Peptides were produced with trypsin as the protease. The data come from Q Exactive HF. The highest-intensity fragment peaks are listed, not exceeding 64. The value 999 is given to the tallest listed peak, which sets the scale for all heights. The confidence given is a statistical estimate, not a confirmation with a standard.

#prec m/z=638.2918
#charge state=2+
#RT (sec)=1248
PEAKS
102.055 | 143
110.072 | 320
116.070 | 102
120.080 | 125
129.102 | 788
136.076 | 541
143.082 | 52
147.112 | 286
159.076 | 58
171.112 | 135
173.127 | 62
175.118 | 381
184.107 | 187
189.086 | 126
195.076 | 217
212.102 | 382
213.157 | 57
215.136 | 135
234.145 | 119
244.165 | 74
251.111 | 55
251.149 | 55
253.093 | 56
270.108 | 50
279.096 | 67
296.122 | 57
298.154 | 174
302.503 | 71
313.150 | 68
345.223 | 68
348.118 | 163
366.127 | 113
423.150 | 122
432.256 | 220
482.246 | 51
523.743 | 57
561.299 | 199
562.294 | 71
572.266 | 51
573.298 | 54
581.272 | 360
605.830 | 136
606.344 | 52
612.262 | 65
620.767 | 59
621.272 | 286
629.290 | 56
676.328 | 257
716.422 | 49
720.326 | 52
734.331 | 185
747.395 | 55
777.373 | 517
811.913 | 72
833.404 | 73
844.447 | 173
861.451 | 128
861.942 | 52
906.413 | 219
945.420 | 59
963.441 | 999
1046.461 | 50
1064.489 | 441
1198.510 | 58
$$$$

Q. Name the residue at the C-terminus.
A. The residue is arginine (R).

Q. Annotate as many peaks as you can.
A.
102.055: immonium E
159.076: internal-TG
171.112: internal-GL
175.118: y1
184.107: a2
195.076: b2-NH3
212.102: b2
296.122: b3-NH3
313.150: b3
345.223: y3
432.256: y4
523.743: y10-H2O++
561.299: y5
572.266: y11-H2O++
581.272: y11++
629.290: precursor-H2O++
676.328: y6
777.373: y7
906.413: y8
945.420: y9-H2O
963.441: y9
1046.461: y10-H2O
1064.489: y10

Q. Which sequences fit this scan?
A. NPTGETDESGLR, 99%

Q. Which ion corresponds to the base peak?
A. It is y9 at m/z 963.441: the last 9 residues (GETDESGLR), charge 1+.

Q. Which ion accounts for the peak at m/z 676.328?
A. m/z 676.328 is identified as y6, representing the last 6 residues (DESGLR), charge 1+.

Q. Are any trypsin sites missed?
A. None were missed.

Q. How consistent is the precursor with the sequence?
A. The expected m/z is 638.2942, making the error -3.8 ppm.